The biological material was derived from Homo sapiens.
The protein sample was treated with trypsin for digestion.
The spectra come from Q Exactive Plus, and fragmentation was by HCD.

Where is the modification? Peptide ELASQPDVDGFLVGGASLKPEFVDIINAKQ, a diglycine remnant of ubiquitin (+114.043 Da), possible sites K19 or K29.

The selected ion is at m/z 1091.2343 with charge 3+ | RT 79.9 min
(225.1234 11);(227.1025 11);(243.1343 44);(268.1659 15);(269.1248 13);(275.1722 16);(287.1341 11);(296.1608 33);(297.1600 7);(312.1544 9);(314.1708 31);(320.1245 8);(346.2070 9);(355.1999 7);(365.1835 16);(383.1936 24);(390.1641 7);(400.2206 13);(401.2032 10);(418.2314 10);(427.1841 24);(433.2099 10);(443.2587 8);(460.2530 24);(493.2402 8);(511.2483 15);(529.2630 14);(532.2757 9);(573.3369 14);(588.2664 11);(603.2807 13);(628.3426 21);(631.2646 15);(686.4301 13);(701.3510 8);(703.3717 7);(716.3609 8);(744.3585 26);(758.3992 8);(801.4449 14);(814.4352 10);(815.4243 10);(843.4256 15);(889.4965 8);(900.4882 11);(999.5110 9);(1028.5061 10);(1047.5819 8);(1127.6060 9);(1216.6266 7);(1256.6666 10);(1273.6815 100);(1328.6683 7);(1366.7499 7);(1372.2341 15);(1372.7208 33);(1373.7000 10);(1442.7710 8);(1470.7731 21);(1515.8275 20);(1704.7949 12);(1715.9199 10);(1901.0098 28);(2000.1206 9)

The ion evidence from y2 at 275.1722, y5 at 573.3369 and y11 at 1273.6815 matches a modified K19 and not a modification on K29. The modification is placed on K19, which gives ELASQPDVDGFLVGGASLK[GG]PEFVDIINAKQ.

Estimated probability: 99%
Peak assignments:
| m/z | ion |
|---|---|
| 275.1722 | y2 |
| 346.2070 | y3 |
| 460.2530 | y4 |
| 573.3369 | y5 |
| 686.4301 | y6 |
| 801.4449 | y7 |
| 1047.5819 | y9 |
| 1273.6815 | y11 |
| 1515.8275 | y12 |
| 758.3992 | y12²⁺ |
| 1715.9199 | y14 |
| 1901.0098 | y17 |
| 2000.1206 | y18 |
| 1216.6266 | y22²⁺ |
| 1372.2341 | y25²⁺ |
| 243.1343 | b2 |
| 314.1708 | b3 |
| 401.2032 | b4 |
| 529.2630 | b5 |
| 1256.6666 | y11-NH3 |
| 628.3426 | y11-H2O²⁺ |
| 1470.7731 | y27-H2O²⁺ |
| 225.1234 | b2-H2O |
| 296.1608 | b3-H2O |
| 383.1936 | b4-H2O |
| 511.2483 | b5-H2O |
| 227.1025 | internal PE |
| 269.1248 | internal ASQ-H2O |
| 287.1341 | internal ASQ |
| 312.1544 | internal PDV |
| 320.1245 | internal DGF |
| 400.2206 | internal LASQ |
| 427.1841 | internal PDVD |
| 433.2099 | internal DGFL |
| 443.2587 | internal SLK[GG] |
| 588.2664 | internal PEFVD |
| 701.3510 | internal PEFVDI |